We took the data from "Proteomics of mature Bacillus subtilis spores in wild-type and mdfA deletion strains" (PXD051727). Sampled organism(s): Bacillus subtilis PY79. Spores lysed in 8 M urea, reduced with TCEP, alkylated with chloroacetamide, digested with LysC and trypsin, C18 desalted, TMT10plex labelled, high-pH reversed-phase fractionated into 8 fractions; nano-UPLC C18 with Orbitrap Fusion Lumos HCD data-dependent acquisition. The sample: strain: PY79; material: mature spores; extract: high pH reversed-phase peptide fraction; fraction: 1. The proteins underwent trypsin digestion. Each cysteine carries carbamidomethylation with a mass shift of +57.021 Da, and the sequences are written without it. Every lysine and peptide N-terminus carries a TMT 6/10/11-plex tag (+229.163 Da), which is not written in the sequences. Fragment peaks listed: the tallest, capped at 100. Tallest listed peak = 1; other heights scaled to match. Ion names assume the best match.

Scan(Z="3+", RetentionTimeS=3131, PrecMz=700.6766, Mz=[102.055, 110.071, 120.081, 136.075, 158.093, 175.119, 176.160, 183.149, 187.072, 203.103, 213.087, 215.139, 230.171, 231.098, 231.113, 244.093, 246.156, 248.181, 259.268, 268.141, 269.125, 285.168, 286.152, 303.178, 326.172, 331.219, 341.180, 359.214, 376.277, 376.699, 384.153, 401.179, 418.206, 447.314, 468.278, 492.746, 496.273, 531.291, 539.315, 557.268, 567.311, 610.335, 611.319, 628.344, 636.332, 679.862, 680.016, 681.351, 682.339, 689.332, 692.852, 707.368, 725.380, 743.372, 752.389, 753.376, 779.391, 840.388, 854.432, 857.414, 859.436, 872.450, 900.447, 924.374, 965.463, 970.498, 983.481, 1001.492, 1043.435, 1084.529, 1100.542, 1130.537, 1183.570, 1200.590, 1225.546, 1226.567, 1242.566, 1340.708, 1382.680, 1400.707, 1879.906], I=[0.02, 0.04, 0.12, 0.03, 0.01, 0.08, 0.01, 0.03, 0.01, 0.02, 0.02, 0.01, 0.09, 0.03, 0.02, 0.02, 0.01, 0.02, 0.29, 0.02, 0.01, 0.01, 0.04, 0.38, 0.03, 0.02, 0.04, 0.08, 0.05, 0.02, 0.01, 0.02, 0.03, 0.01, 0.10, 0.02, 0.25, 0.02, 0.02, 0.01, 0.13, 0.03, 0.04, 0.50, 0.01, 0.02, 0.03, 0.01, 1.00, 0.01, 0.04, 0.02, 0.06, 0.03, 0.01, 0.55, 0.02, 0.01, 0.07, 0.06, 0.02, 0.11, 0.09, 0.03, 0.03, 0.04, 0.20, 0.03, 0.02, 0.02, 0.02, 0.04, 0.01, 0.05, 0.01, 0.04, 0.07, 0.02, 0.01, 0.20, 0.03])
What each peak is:
y1 +R	175.119
y2 +Q	303.178
y3 +D	418.206
y4 +I	531.291
y5 +P	628.344
y6 +D	743.372
y7 +N	857.414
y8 +L	970.498
y10 +TE	1200.590
b1 +E	359.214
b2 +H	496.273
b3 +A	567.311
b4 +N[+0.9840]	682.339
b5 +A	753.376
b6 +F	900.447
b7 +T	1001.492
b8 +E	1130.537
y1-NH3	158.093
y2-H2O	285.168
y2-NH3	286.152
y3-NH3	401.179
y5-H2O	610.335
y5-NH3	611.319
y7-NH3	840.388
y10-NH3	1183.570
b7-H2O	983.481
a1	331.219
a2	468.278
a3	539.315
a5	725.380
a6	872.450
int AN[+0.9840]	187.072
int TE-CO	203.103
int DP	213.087
int TE	231.098
int DQ	244.093
int DPI	326.172
imm(E)	102.055
imm(H)	110.071
imm(F)	120.081
tag ion	230.171
Proposed peptides: {"EHAN[+0.9840]AFTELNDPIDQR": "65%", "something unlisted": "35%"}
Neutral mass: 2099.008 Da